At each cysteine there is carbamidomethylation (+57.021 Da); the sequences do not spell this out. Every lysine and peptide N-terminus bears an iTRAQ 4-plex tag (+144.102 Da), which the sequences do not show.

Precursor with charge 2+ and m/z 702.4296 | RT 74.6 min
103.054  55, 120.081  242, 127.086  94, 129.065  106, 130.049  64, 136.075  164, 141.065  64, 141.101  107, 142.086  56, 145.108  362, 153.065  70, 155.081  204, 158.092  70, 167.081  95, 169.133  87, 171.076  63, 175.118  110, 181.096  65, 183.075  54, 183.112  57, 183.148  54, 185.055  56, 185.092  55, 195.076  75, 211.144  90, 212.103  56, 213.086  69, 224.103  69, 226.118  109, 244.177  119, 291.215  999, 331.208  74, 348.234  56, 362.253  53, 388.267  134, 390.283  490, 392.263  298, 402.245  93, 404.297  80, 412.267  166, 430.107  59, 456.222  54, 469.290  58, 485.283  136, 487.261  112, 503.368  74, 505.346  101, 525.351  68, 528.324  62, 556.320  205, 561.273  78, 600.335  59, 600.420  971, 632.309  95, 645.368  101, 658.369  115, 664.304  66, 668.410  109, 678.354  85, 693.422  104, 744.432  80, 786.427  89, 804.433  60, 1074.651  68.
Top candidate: VSPGAFTPLVK (99%)
Molecular formula: C61[13C]6H110N14[15N]2O16
Theoretical neutral mass: 1402.8428 Da
Mass error: +1.3 ppm
Matched intensity: 57%
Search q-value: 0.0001
Protein match: Decorin (DCN, P07585)
Position in protein: 120-130
Protein's organism: Homo sapiens
What each peak is:
  291.215 y1
  390.283 y2
  503.368 y3
  600.420 y4
  244.177 b1
  331.208 b2
  485.283 b4
  556.320 b5
  804.433 b7
  528.324 y9-H2O 2+
  786.427 b7-H2O
  693.422 p-H2O 2+
  127.086 internal PG-CO
  129.065 internal GA
  155.081 internal PG
  167.081 internal SP-H2O
  183.148 internal PL-CO
  185.092 internal SP
  211.144 internal PL
  226.118 internal PGA
  120.081 immonium F
  145.108 tag ion

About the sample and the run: The sample derives from Homo sapiens. Experimental condition: material: brain vessel tissue; groups in itraq mix: control and three intracranial aneurysm subgroups (pooled). Proteolytic enzyme: trypsin. Tandem mass spectra were obtained on LTQ Orbitrap by means of HCD fragmentation.